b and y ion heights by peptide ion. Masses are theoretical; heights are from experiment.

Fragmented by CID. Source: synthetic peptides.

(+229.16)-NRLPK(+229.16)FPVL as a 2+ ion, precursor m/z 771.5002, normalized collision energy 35
BEGIN PEAKS
328.223/4 y3+,
344.213/5 b1+,
475.292/3 y4+,
500.314/22 b2+,
534.358/40 b5++,
599.897/20 y8++,
607.892/100 b6++,
613.398/14 b3+,
656.419/33 b7++,
705.953/98 b8++,
710.451/2 b4+,
832.549/3 y5+,
929.602/39 y6+,
1042.686/21 y7+,
1067.709/6 b5+,
1198.787/4 y8+,
1214.777/15 b6+,
1311.830/1 b7+
END PEAKS

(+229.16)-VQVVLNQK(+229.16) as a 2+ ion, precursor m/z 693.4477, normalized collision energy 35
BEGIN PEAKS
329.239/58 b1+,
376.276/46 y1+,
457.297/87 b2+,
465.303/1 y6++,
504.334/33 y2+,
529.332/11 y7++,
556.366/81 b3+,
618.377/79 y3+,
655.434/94 b4+,
731.461/100 y4+,
768.518/52 b5+,
830.530/98 y5+,
882.561/29 b6+,
929.598/54 y6+,
1010.620/25 b7+,
1057.657/95 y7+
END PEAKS

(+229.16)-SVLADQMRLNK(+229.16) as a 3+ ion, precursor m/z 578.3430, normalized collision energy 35
BEGIN PEAKS
317.202/3 b1+,
376.276/5 y1+,
416.271/4 b2+,
445.776/1 y5++,
490.319/8 y2+,
509.805/100 y6++,
529.355/9 b3+,
565.813/6 b8++,
567.319/4 y7++,
600.392/6 b4+,
602.837/2 y8++,
603.403/10 y3+,
659.379/5 y9++,
679.377/2 b10++,
708.913/5 y10++,
715.419/43 b5+,
843.477/4 b6+
END PEAKS

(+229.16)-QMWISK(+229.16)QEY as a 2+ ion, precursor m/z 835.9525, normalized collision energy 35
BEGIN PEAKS
358.229/25 b1+,
489.269/24 b2+,
498.782/3 y6++,
616.865/25 b6++,
675.349/34 b3+,
680.894/44 b7++,
745.416/100 b8++,
788.433/32 b4+,
796.440/15 y4+,
875.465/9 b5+,
883.472/48 y5+,
996.556/32 y6+,
1182.636/33 y7+,
1232.723/3 b6+,
1313.676/30 y8+
END PEAKS

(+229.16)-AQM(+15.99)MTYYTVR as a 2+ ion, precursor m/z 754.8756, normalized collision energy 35
BEGIN PEAKS
274.187/8 y2+,
301.207/41 b1+,
375.235/7 y3+,
401.708/14 y6++,
429.266/39 b2+,
467.229/2 y7++,
538.298/11 y4+,
576.301/13 b3+,
604.776/1 y9++,
701.362/100 y5+,
707.342/14 b4+,
802.409/24 y6+,
808.389/25 b5+,
933.450/25 y7+,
971.453/41 b6+,
1080.485/16 y8+,
1134.516/30 b7+,
1208.544/30 y9+,
1235.564/19 b8+,
1334.632/17 b9+
END PEAKS

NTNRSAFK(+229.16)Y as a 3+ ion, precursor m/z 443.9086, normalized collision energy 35
BEGIN PEAKS
182.081/33 y1+,
216.098/7 b2+,
270.173/3 y2++,
287.141/2 b5++,
322.659/9 b6++,
330.141/3 b3+,
343.707/23 y3++,
379.226/4 y4++,
396.193/12 b7++,
422.742/65 y5++,
486.242/1 b4+,
500.793/8 y6++,
539.339/39 y2+,
557.814/47 y7++,
573.274/4 b5+,
574.822/100 b8++,
608.338/10 y8++,
644.311/13 b6+,
686.407/17 y3+
END PEAKS